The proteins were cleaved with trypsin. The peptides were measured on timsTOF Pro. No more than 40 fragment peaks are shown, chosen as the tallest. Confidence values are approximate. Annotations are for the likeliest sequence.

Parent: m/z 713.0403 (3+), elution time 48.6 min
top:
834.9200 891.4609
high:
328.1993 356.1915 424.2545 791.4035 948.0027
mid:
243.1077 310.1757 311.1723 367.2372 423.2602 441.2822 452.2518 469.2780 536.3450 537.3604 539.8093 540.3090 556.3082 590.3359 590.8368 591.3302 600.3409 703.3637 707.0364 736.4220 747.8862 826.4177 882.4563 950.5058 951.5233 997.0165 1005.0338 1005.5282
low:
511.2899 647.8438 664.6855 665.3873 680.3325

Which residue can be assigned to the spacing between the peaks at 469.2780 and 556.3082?
Observed difference: 87.0302. Matching residue: serine (S). Residue mass: 87.0320.

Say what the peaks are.
- 310.1757: y2 +YK
- 423.2602: y3 +L
- 536.3450: y4 +I
- 665.3873: y5 +E
- 736.4220: y6 +A
- 539.8093: y9++ +KDV
- 590.3359: y10++ +T
- 647.8438: y11++ +D
- 747.8862: y13++ +AE
- 791.4035: y14++ +S
- 834.9200: y15++ +S
- 891.4609: y16++ +L
- 948.0027: y17++ +L
- 1005.0338: y18++ +N
- 243.1077: b3 +GAN
- 356.1915: b4 +L
- 469.2780: b5 +L
- 556.3082: b6 +S
- 703.3637: y12-H2O++
- 882.4563: y16-H2O++
- 452.2518: b5-NH3
- 328.1993: a4
- 441.2822: a5
- 707.0364: parent-H2O+++
- 540.3090: y9++ isotope
- 590.8368: y10++ isotope
- 1005.5282: y18++ isotope

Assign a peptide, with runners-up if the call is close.
GANLLSSAEDTKDVAEILYK
Confidence in the match: 0.99

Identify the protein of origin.
Heme-binding protein (E1I98_05670, A0A4R4H8T5), residues 160 to 179 (not unique: other genes encoding it, 1).